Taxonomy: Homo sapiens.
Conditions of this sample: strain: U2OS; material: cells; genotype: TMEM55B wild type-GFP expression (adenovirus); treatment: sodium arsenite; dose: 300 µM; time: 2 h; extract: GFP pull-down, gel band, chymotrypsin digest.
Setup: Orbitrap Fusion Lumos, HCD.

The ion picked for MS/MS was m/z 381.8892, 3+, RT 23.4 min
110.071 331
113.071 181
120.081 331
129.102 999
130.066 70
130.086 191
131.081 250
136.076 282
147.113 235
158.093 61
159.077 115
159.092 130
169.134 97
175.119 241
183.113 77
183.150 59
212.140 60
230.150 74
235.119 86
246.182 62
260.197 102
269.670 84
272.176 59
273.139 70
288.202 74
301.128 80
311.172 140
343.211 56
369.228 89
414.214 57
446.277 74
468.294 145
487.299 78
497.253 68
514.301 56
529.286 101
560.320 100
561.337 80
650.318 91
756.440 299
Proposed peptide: GTTKPVNWLK - 99%
Modifications: none | Formula: C53H86N14O14 | Error: +0.9 ppm | Share of listed intensity explained: 47% | Backbone bonds with an ion: 6 of 9 | Protein match: Cell cycle control protein 50A (TMEM30A, Q9NV96) | Location: 229-238 | Neutral mass: 1142.646 Da
Peak labels: 129.102 [y1-H2O] | 130.086 [y1-NH3] | 131.081 [a2] | 147.113 [y1] | 159.077 [b2] | 159.092 [Imm-W] | 260.197 [y2] | 311.172 [internal PVN] | 414.214 [internal NWL] | 446.277 [y3] | 497.253 [internal PVNW] | 560.320 [y4] | 756.440 [y6]